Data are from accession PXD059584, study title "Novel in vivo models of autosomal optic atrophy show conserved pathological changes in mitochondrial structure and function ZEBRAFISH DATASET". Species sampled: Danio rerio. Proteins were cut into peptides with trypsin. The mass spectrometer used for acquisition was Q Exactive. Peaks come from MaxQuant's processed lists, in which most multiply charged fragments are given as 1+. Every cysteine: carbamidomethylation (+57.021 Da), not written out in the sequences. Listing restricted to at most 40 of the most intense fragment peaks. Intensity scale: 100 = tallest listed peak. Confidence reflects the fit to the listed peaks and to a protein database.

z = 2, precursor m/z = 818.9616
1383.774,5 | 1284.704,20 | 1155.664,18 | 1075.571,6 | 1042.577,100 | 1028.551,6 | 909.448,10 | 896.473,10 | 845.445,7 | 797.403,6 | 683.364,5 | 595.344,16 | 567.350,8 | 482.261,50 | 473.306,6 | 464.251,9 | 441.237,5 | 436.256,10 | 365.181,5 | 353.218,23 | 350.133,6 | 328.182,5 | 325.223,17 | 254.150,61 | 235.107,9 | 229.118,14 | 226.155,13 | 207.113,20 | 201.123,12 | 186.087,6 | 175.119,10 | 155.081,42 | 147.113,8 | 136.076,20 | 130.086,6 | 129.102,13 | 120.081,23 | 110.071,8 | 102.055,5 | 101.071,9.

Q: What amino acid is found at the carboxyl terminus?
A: Lysine [K].

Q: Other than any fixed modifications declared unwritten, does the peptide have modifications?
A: Nope.

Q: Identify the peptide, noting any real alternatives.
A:
1) PGVVEIPTLEELNVK - almost certain, 99%

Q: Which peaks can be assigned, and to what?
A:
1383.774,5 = y12 | 1284.704,20 = y11 | 1155.664,18 = y10 | 1075.571,6 = ? | 1042.577,100 = y9 | 1028.551,6 = ? | 909.448,10 = ? | 896.473,10 = ? | 845.445,7 = ? | 797.403,6 = ? | 683.364,5 = internal PTLEEL | 595.344,16 = b6 | 567.350,8 = a6 | 482.261,50 = b5 | 473.306,6 = y4 | 464.251,9 = b5-H2O | 441.237,5 = internal EIPT | 436.256,10 = ? | 365.181,5 = ? | 353.218,23 = b4 | 350.133,6 = ? | 328.182,5 = ? | 325.223,17 = a4 | 254.150,61 = b3 | 235.107,9 = ? | 229.118,14 = internal VE | 226.155,13 = a3 | 207.113,20 = ? | 201.123,12 = internal VE-CO | 186.087,6 = ? | 175.119,10 = ? | 155.081,42 = b2 | 147.113,8 = y1 | 136.076,20 = ? | 130.086,6 = y1-NH3 | 129.102,13 = y1-H2O | 120.081,23 = ? | 110.071,8 = ? | 102.055,5 = Imm-E | 101.071,9 = ?.

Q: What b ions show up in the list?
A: b2, b3, b4, b5 and b6.

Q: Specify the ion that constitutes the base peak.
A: m/z: 1042.577 | Ion: y9 | Description: the last 9 residues (PTLEELNVK), charge 1+

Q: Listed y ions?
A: y1, y4, y9, y10, y11 and y12.